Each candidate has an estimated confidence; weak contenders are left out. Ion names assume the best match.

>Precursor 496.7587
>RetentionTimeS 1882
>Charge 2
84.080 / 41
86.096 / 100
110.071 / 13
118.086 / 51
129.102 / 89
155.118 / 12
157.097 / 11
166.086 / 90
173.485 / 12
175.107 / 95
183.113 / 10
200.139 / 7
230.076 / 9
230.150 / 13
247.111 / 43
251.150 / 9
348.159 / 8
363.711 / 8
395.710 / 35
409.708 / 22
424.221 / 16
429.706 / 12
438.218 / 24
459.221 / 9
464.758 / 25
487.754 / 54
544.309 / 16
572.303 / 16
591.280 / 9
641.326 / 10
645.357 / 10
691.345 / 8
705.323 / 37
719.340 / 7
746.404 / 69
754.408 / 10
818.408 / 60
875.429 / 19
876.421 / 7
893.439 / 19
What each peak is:
| m/z | ion |
|---|---|
| 84.08 | K-17 immonium |
| 86.10 | L/I immonium |
| 118.09 | y1 |
| 157.10 | y2-18 |
| 175.11 | y2 |
| 183.11 | b2-64 |
| 230.08 | int DN |
| 230.15 | int TK |
| 247.11 | b2 |
| 348.16 | b3 |
| 409.71 | b7^2+ |
| 429.71 | b8-17^2+ |
| 438.22 | b8^2+ |
| 459.22 | int TKDN |
| 464.76 | prec-64^2+ |
| 487.75 | prec-18^2+ |
| 591.28 | b5 |
| 641.33 | b6-64 |
| 645.36 | y6 |
| 705.32 | b6 |
| 746.40 | y7 |
| 754.41 | b7-64 |
| 818.41 | b7 |
| 875.43 | b8 |
| 893.44 | y8 |
Suggested sequence: VM[Oxidation]TKDNIGV, 0.99
Calculated mass: 991.5008 Da | Precursor error: +2.0 ppm | Backbone bonds with an ion: 7 of 8 | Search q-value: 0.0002 | Order not fixed by the main ion series: K4-D5

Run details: Sample origin: Homo sapiens. Digestion protocol: none (no protease). Note that the data were acquired on Orbitrap Fusion with HCD fragmentation.